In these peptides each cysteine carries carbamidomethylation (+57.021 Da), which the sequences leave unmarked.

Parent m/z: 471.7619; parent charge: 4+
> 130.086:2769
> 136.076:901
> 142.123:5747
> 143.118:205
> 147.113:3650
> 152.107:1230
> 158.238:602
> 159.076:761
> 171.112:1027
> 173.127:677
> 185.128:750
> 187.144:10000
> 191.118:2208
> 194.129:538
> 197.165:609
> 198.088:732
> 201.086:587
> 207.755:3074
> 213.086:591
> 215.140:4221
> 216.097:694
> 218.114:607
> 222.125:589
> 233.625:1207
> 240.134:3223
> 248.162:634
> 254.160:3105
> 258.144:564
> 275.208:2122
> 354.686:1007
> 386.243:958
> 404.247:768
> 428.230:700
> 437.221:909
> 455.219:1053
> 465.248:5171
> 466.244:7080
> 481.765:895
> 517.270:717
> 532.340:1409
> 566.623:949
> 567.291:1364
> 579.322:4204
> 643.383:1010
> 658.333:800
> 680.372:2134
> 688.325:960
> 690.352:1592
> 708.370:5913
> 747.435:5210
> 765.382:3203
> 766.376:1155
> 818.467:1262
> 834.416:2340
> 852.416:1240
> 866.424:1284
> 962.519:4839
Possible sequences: {"ITPRPDLEGSASQKEKK": "99%"}
PTMs: none; Precursor error: +3.8 ppm; Matched intensity: 46%; Bond coverage: 9 of 16; Protein match: F-actin capping regulator BSP1 (BSP1, Q06604); Precursor neutral mass: 1883.018 Da; Residues whose order the peaks leave open: I1-T2, P3-D6, L7-E8, G9-S10, S12-Q13
Ions assigned:
> 130.086:2769 y1-NH3
> 136.076:901 ?
> 142.123:5747 ?
> 143.118:205 ?
> 147.113:3650 y1
> 152.107:1230 ?
> 158.238:602 ?
> 159.076:761 ?
> 171.112:1027 ?
> 173.127:677 ?
> 185.128:750 ?
> 187.144:10000 a2
> 191.118:2208 ?
> 194.129:538 ?
> 197.165:609 ?
> 198.088:732 internal GSA-H2O
> 201.086:587 ?
> 207.755:3074 ?
> 213.086:591 ?
> 215.140:4221 b2
> 216.097:694 internal GSA
> 218.114:607 ?
> 222.125:589 ?
> 233.625:1207 ?
> 240.134:3223 ?
> 248.162:634 ?
> 254.160:3105 ?
> 258.144:564 ?
> 275.208:2122 y2
> 354.686:1007 ?
> 386.243:958 y3-H2O
> 404.247:768 y3
> 428.230:700 ?
> 437.221:909 ?
> 455.219:1053 ?
> 465.248:5171 ?
> 466.244:7080 ?
> 481.765:895 y9^2
> 517.270:717 ?
> 532.340:1409 y4
> 566.623:949 ?
> 567.291:1364 ?
> 579.322:4204 internal PRPDL
> 643.383:1010 y5-NH3
> 658.333:800 ?
> 680.372:2134 b6
> 688.325:960 ?
> 690.352:1592 ?
> 708.370:5913 internal PRPDLE
> 747.435:5210 y6
> 765.382:3203 ?
> 766.376:1155 ?
> 818.467:1262 y7
> 834.416:2340 ?
> 852.416:1240 ?
> 866.424:1284 ?
> 962.519:4839 y9

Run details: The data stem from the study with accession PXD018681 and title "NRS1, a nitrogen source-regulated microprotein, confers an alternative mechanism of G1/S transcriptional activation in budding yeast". The sample originates from Saccharomyces cerevisiae. Freezer-mill lysis, anti-MYC immunoprecipitation on protein G Sepharose, SDS-PAGE whole-lane excision, in-gel trypsin digestion; C18 nanoLC (56-min gradient) on Q Exactive HF, top-15 data-dependent HCD. Sample conditions: strain: S288C (BY4741); material: cells; extract: anti-MYC immunoprecipitate. The digest was prepared with trypsin. The instrument in this experiment was Q Exactive HF.